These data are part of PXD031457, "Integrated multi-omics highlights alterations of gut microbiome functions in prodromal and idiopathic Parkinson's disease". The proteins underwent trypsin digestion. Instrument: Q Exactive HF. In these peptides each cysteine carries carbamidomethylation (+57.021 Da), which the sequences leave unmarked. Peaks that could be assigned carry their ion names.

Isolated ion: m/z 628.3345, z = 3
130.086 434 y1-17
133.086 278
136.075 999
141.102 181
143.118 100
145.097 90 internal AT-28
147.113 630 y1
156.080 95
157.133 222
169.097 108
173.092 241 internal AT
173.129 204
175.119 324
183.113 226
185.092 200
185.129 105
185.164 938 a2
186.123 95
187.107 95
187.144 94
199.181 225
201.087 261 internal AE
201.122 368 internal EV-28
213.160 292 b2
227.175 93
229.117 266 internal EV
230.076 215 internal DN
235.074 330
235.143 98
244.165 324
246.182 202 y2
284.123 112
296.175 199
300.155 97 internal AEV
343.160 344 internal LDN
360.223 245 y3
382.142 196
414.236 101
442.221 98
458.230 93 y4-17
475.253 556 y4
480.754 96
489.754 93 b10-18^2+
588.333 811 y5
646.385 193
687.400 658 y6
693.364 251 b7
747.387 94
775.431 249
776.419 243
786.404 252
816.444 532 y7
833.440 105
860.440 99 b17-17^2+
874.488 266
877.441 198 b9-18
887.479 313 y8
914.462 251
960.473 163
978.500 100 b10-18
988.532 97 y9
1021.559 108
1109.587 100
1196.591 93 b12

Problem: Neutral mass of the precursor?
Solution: Multiplying (m/z − 1.00728) by 3 gives a neutral mass of 1881.982 Da.

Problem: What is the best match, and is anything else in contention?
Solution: VINTHGATTTAEVLDNVK
Match confidence: 99%

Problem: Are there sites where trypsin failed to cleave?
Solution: Count: 0.

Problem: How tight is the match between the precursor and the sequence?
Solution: With a calculated m/z of 628.3338, the error comes to +1.1 ppm.

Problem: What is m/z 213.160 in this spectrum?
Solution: Ion: b2. m/z: 213.160. Corresponds to the first 2 residues (VI), charge 1+.

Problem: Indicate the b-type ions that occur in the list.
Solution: b2, b7 and b12.